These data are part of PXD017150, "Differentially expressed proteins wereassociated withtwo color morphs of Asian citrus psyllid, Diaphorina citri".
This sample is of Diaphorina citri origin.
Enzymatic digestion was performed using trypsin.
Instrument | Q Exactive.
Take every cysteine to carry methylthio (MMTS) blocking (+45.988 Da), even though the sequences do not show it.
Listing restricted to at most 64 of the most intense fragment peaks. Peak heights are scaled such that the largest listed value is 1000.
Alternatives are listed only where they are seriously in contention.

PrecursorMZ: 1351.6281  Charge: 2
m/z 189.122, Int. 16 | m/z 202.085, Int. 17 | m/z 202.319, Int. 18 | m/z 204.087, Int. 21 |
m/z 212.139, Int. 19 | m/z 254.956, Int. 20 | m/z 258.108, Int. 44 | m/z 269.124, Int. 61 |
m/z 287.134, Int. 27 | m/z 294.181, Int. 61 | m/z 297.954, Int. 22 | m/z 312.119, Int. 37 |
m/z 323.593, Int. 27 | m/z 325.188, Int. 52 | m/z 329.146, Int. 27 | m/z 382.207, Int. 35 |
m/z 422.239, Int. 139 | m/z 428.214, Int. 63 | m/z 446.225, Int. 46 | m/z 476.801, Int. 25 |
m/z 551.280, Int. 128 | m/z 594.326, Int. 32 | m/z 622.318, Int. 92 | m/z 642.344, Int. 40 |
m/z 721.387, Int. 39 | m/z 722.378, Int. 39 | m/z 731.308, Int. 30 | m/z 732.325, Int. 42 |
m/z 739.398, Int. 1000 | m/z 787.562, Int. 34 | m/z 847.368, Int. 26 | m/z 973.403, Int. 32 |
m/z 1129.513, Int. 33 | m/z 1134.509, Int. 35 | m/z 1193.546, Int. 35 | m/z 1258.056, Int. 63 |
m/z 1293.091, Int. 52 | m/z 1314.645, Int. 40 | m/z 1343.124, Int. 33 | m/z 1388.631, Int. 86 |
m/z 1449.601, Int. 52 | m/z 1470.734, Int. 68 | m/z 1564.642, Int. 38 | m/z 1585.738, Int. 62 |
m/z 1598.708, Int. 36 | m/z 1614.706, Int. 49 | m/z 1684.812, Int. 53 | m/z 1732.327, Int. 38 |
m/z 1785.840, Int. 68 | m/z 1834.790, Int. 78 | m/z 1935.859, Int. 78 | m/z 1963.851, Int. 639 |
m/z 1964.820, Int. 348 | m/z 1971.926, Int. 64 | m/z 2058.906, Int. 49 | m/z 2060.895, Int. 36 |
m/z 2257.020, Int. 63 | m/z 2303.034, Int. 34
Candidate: GGATIDESGETVDRPEGYEPPVQEAV, 99%
Calculated mass: 2701.2355 Da
Mass error: +2.3 ppm
Matched intensity: 75%
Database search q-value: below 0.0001
Protein match: Ribosomal protein S3a-like protein (Q0PWV9)
Position in protein: 60-85
Residues whose order the peaks leave open: G1-T4, D6-S8, G9-E10, P15-E16, G17-Y18, P21-V22, Q23-E24
Peak assignments:
m/z 189.122: y2
m/z 258.108: int QE
m/z 269.124: b4-H2O
m/z 287.134: b4
m/z 294.181: int PPV
m/z 325.188: int PVQ
m/z 329.146: int QEA
m/z 382.207: b5-H2O
m/z 422.239: int PPVQ
m/z 428.214: y4-H2O
m/z 446.225: y4
m/z 551.280: int PPVQE
m/z 622.318: int PPVQEA
m/z 642.344: y6
m/z 721.387: y7-H2O
m/z 722.378: y7-NH3
m/z 731.308: b8
m/z 739.398: y7
m/z 1293.091: b25^2
m/z 1343.124: parent-NH3^2
m/z 1388.631: b14
m/z 1470.734: y13
m/z 1585.738: y14
m/z 1614.706: b16
m/z 1684.812: y15
m/z 1785.840: y16
m/z 1834.790: b18
m/z 1935.859: a19
m/z 1963.851: b19
m/z 1971.926: y18
m/z 2060.895: b20
m/z 2257.020: b22
m/z 2303.034: y21